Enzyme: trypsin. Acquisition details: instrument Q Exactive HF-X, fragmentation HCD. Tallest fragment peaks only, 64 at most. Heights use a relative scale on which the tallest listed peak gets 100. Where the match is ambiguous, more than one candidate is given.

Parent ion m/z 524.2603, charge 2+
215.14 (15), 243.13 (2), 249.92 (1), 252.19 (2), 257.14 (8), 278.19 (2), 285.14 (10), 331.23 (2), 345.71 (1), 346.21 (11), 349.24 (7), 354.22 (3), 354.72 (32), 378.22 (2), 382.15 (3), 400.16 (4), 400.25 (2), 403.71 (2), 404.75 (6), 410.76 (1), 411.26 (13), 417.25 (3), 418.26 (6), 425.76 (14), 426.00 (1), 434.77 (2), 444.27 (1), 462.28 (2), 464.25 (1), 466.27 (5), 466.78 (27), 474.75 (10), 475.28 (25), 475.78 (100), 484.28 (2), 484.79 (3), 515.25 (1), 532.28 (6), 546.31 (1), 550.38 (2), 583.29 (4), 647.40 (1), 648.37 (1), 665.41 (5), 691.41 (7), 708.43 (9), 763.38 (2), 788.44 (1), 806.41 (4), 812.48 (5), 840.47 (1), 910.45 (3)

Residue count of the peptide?
8 amino acid residues.

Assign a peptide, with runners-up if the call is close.
HFDK[Label:2H(4)]S[Phospho]PTK[Label:2H(4)] - secure

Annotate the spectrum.
252.19 [y2], 257.14 [a2], 285.14 [b2], 331.23 [y3-H2O], 349.24 [y3], 382.15 [b3-H2O], 400.16 [b3], 418.26 [y4-H3PO4], 475.28 [parent-H3PO4^2], 515.25 [parent-H2O^2], 532.28 [b4], 550.38 [y5-H3PO4], 665.41 [y6-H3PO4], 763.38 [y6], 812.48 [y7-H3PO4], 910.45 [y7]